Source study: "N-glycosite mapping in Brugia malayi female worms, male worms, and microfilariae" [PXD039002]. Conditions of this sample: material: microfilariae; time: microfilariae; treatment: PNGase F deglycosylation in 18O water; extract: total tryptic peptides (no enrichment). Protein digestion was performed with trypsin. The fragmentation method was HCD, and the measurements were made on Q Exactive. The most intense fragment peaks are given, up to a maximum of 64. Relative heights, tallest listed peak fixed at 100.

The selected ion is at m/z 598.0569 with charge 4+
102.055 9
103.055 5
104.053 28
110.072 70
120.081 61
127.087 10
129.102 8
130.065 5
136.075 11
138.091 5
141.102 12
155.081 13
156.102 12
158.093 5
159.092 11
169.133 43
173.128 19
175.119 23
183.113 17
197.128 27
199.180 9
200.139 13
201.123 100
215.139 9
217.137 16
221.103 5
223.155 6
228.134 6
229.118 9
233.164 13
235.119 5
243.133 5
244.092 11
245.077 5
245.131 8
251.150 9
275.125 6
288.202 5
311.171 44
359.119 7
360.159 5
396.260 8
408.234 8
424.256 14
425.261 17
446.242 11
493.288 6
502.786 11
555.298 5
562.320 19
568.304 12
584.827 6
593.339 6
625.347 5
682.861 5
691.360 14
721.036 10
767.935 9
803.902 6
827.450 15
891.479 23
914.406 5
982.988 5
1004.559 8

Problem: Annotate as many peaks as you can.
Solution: 175.119 is y1 | 288.202 is y2 | 425.261 is y3 | 562.320 is y4 | 691.360 is y5 | 891.479 is y7 | 446.242 is y7(2+) | 1004.559 is y8 | 502.786 is y8(2+) | 568.304 is y9(2+) | 803.902 is y13(2+) | 721.036 is y18(3+) | 229.118 is b2 | 158.093 is y1-NH3 | 408.234 is y3-NH3 | 201.123 is a2 | 169.133 is internal PV-CO | 197.128 is internal PV | 200.139 is internal NL-CO | 215.139 is internal IE-CO | 217.137 is internal LM-CO | 223.155 is internal HI-CO | 228.134 is internal NL | 243.133 is internal IE | 244.092 is internal NE | 245.077 is internal ED | 245.131 is internal LM | 251.150 is internal HI | 275.125 is internal HH | 311.171 is internal PVN | 359.119 is internal NED | 360.159 is internal DLM | 424.256 is internal IPVN | 555.298 is internal PVNLM | 102.055 is imm E | 104.053 is imm M | 110.072 is imm H

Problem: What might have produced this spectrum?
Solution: DIPVNLMNEDLMISIEHHIR [99%]

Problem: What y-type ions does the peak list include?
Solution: y1, y2, y3, y4, y5, y7, y8, y9, y13 and y18.

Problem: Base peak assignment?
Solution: It is a2 at m/z 201.123: the first 2 residues (DI), charge 1+, minus CO.